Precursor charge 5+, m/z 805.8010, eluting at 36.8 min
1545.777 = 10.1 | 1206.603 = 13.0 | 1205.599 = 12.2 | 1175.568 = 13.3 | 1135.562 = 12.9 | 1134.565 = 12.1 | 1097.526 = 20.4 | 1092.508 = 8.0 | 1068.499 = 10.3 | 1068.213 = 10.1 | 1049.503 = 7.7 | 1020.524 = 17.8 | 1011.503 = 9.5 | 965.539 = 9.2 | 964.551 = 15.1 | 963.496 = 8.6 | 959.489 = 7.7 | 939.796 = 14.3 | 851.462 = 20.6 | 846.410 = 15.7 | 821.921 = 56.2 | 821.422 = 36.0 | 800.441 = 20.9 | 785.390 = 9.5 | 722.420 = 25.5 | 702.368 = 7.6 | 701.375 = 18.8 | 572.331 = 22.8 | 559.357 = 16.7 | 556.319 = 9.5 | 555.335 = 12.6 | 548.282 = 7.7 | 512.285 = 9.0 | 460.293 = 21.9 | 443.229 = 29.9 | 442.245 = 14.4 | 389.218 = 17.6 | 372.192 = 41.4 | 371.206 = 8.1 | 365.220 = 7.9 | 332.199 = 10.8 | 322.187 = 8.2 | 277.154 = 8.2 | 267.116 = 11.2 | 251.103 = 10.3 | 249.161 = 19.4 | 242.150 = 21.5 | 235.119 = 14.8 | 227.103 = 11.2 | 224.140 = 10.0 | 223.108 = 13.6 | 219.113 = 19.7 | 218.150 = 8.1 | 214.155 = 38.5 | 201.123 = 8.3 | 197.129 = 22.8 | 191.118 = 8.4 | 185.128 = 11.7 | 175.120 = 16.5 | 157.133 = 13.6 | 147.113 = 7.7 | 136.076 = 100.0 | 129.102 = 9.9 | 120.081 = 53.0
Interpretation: QLFALYSGNDVTDISDDRFPKPPEIAN[Deamidated]GYVEHLFR [0.75]
Explained peaks:
1545.777 = 10.1 <y13> | 1206.603 = 13.0 <y10> | 1205.599 = 12.2 <?> | 1175.568 = 13.3 <?> | 1135.562 = 12.9 <y9> | 1134.565 = 12.1 <y19-H2O(2+)> | 1097.526 = 20.4 <?> | 1092.508 = 8.0 <b10-NH3> | 1068.499 = 10.3 <?> | 1068.213 = 10.1 <?> | 1049.503 = 7.7 <?> | 1020.524 = 17.8 <y8> | 1011.503 = 9.5 <?> | 965.539 = 9.2 <?> | 964.551 = 15.1 <?> | 963.496 = 8.6 <y7> | 959.489 = 7.7 <?> | 939.796 = 14.3 <y24(3+)> | 851.462 = 20.6 <?> | 846.410 = 15.7 <?> | 821.921 = 56.2 <y14(2+)> | 821.422 = 36.0 <?> | 800.441 = 20.9 <y6> | 785.390 = 9.5 <?> | 722.420 = 25.5 <?> | 702.368 = 7.6 <?> | 701.375 = 18.8 <y5> | 572.331 = 22.8 <y4> | 559.357 = 16.7 <?> | 556.319 = 9.5 <b5-NH3> | 555.335 = 12.6 <b5-H2O> | 548.282 = 7.7 <y14(3+)> | 512.285 = 9.0 <?> | 460.293 = 21.9 <?> | 443.229 = 29.9 <b4-NH3> | 442.245 = 14.4 <b4-H2O> | 389.218 = 17.6 <b3> | 372.192 = 41.4 <b3-NH3> | 371.206 = 8.1 <b3-H2O> | 365.220 = 7.9 <?> | 332.199 = 10.8 <LFA internal> | 322.187 = 8.2 <y2> | 277.154 = 8.2 <LY internal> | 267.116 = 11.2 <?> | 251.103 = 10.3 <YS internal> | 249.161 = 19.4 <LY-CO internal> | 242.150 = 21.5 <b2> | 235.119 = 14.8 <?> | 227.103 = 11.2 <PE internal> | 224.140 = 10.0 <b2-H2O> | 223.108 = 13.6 <YS-CO internal> | 219.113 = 19.7 <FA internal> | 218.150 = 8.1 <?> | 214.155 = 38.5 <a2> | 201.123 = 8.3 <VT internal> | 197.129 = 22.8 <?> | 191.118 = 8.4 <FA-CO internal> | 185.128 = 11.7 <AL internal> | 175.120 = 16.5 <y1> | 157.133 = 13.6 <AL-CO internal> | 147.113 = 7.7 <?> | 136.076 = 100.0 <immonium Y> | 129.102 = 9.9 <?> | 120.081 = 53.0 <immonium F>

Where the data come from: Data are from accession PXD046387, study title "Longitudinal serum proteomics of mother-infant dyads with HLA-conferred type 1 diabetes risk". Species sampled: Homo sapiens. Serum proteomes were profiled longitudinally in mother-infant dyads with HLA-conferred type 1 diabetes susceptibility, where infants were weaned to extensively hydrolyzed or regular infant formula. Maternal samples were taken in pregnancy, at delivery and postpartum, and infant samples from cord blood onward, to study feeding effects, dyad correlations and perinatal and age-related changes. Conditions of this sample: material: serum; clinical group: HLA-conferred type 1 diabetes risk. The protease here was trypsin. Run on Q Exactive HF, fragmented with HCD.